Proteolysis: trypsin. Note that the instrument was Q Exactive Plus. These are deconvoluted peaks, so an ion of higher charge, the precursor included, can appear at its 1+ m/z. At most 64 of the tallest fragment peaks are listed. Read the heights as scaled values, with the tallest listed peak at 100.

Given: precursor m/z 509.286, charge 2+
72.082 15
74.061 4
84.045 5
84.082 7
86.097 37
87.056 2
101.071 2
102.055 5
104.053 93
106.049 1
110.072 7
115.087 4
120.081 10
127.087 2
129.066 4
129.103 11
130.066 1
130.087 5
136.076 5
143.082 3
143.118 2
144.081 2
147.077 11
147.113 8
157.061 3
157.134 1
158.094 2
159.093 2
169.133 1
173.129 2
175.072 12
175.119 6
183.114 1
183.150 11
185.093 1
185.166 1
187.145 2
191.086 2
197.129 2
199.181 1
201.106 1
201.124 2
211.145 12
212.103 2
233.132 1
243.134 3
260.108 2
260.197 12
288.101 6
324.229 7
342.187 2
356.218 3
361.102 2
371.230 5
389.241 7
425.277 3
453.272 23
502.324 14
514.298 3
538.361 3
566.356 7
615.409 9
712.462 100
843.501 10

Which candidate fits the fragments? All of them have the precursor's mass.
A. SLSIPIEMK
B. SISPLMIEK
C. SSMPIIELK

Candidate C. Compare the matched b and y ions: 2 for A, 3 for B and 8 for C.

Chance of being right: 99%
Assigned peaks: immonium E-H2O (84.045); immonium K-NH3 (84.082); immonium L/I (86.097); immonium E (102.055); immonium M (104.053); y1-H2O+ (129.103); y1-NH3+ (130.087); a2+ (147.077); y1+ (147.113); b2-H2O+ (157.061); b2+ (175.072); PI-CO internal (183.150); PI internal (211.145); IE internal (243.134); y2+ (260.197); b3-H2O+ (288.101); PII internal (324.229); MPI internal (342.187); IIE internal (356.218); y3-H2O+ (371.230); y3+ (389.241); PIIE internal (453.272); y4+ (502.324); PIIEL internal (566.356); y5+ (615.409); y6+ (712.462); y7+ (843.501)